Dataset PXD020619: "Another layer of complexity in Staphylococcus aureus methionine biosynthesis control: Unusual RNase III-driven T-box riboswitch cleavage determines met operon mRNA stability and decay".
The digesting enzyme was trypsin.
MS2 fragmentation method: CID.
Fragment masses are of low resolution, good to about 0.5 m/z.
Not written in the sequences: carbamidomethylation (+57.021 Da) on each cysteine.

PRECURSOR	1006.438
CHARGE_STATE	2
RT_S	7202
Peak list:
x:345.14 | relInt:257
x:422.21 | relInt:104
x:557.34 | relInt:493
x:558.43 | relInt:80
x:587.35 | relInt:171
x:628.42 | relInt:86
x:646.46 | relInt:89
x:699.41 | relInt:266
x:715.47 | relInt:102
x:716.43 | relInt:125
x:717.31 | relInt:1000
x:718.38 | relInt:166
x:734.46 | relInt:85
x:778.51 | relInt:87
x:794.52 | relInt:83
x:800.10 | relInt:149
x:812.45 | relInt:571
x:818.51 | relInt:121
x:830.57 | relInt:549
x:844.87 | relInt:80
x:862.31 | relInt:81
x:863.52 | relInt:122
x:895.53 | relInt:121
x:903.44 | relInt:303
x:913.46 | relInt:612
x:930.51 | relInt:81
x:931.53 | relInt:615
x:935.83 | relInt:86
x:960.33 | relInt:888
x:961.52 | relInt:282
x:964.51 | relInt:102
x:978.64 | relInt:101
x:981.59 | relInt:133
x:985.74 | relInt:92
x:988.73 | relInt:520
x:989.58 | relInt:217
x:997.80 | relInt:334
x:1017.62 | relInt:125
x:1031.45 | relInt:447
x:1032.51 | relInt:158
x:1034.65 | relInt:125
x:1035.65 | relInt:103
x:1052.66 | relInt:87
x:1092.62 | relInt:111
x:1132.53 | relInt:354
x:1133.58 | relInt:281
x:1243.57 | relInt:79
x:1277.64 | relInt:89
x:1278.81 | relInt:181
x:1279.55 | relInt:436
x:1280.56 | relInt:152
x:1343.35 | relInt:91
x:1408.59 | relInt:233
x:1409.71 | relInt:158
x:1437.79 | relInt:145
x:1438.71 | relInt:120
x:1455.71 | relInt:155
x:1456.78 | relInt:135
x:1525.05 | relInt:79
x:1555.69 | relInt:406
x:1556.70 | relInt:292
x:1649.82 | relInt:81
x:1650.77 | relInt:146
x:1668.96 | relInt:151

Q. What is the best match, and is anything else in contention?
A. QGATVFEFTAGWCPDCR(+10), confident

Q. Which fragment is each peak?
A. 717.31 = y5, 960.33 = y7, 557.34 = y4, 1031.45 = y8, 1279.55 = y10, 1555.69 = y12, 1132.53 = y9, 997.80 = precursor-H2O++, 903.44 = y6, 1556.70 = y12 13C, 961.52 = y7 13C, 1133.58 = y9 13C, 345.14 = y2, 1408.59 = y11, 587.35 = b6-NH3, 718.38 = y5 13C, 1032.51 = y8 13C, 1409.71 = y11 13C, 1455.71 = b13, 1280.56 = y10 13C, 1650.77 = b15-NH3, 1456.78 = b13 13C, 981.59 = b9, 716.43 = b7-NH3, 863.52 = b8-NH3, 1092.62 = b11-NH3, 715.47 = b7-H2O, 964.51 = b9-NH3, 1277.64 = b12-H2O, 1052.66 = b10, 778.51 = y12++, 1649.82 = b15-H2O, 558.43 = y4 13C

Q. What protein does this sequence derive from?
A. Thioredoxin homolog (NWMN_1637, A0A0H3K931), residues 15 to 31.

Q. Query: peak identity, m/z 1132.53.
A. Identity of m/z 1132.53: y9 - the last 9 residues (TAGWCPDCR), charge 1+.